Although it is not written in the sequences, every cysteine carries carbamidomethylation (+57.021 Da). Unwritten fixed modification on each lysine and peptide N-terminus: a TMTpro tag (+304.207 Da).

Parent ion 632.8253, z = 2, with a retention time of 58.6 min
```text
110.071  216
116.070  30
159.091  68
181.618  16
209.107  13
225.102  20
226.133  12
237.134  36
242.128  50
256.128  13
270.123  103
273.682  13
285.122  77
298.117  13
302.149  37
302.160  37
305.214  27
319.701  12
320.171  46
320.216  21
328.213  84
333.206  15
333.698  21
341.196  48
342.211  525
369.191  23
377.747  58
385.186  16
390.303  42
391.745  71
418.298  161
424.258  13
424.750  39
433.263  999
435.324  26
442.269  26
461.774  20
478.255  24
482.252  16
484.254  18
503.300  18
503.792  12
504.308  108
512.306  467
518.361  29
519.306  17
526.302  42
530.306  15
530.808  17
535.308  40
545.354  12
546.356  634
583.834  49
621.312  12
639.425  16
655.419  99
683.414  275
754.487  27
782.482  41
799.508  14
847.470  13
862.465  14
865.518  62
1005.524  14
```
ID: IQHVT[+79.9663]WP
Assignment confidence: confident, 99%
PTMs: phosphorylation on T5; Precursor mass error: +1.8 ppm; Cleavages seen: 6 of 6; Protein match: Ashwin (C2orf49, Q9BVC5); Location: 226-232; Taxon: Homo sapiens; Observed mass: 1263.636 Da; Order not fixed by the main ion series: none
Fragment ions:
```text
110.071  216 (imm. H)
116.070  30 (y1)
159.091  68 (imm. W)
181.618  16 (?)
209.107  13 (?)
225.102  20 (?)
226.133  12 (?)
237.134  36 (int. HV)
242.128  50 (?)
256.128  13 (?)
270.123  103 (?)
273.682  13 (?)
285.122  77 (?)
298.117  13 (?)
302.149  37 (y2)
302.160  37 (?)
305.214  27 (whole tag)
319.701  12 (?)
320.171  46 (?)
320.216  21 (?)
328.213  84 (?)
333.206  15 (?)
333.698  21 (?)
341.196  48 (?)
342.211  525 (?)
369.191  23 (?)
377.747  58 (?)
385.186  16 (y3-H3PO4)
390.303  42 (a1)
391.745  71 (b4^2+)
418.298  161 (b1)
424.258  13 (?)
424.750  39 (?)
433.263  999 (b5-H3PO4^2+)
435.324  26 (?)
442.269  26 (?)
461.774  20 (?)
478.255  24 (?)
482.252  16 (b5^2+)
484.254  18 (y4-H3PO4)
503.300  18 (?)
503.792  12 (?)
504.308  108 (?)
512.306  467 (?)
518.361  29 (a2)
519.306  17 (?)
526.302  42 (b6-H3PO4^2+)
530.306  15 (?)
530.808  17 (?)
535.308  40 (?)
545.354  12 (?)
546.356  634 (b2)
583.834  49 (parent-H3PO4^2+)
621.312  12 (y5-H3PO4)
639.425  16 (?)
655.419  99 (a3)
683.414  275 (b3)
754.487  27 (a4)
782.482  41 (b4)
799.508  14 (?)
847.470  13 (?)
862.465  14 (?)
865.518  62 (b5-H3PO4)
1005.524  14 (?)
```

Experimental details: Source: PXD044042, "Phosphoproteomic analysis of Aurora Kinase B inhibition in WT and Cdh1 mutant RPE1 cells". Sample origin: Homo sapiens. Recorded for this sample: strain: RPE1; material: cells; tmt mix: wild type and Cdh1 mutant, barasertib and untreated. Proteins were digested with trypsin. Peptides were fragmented with HCD and the spectra were recorded on Orbitrap Eclipse.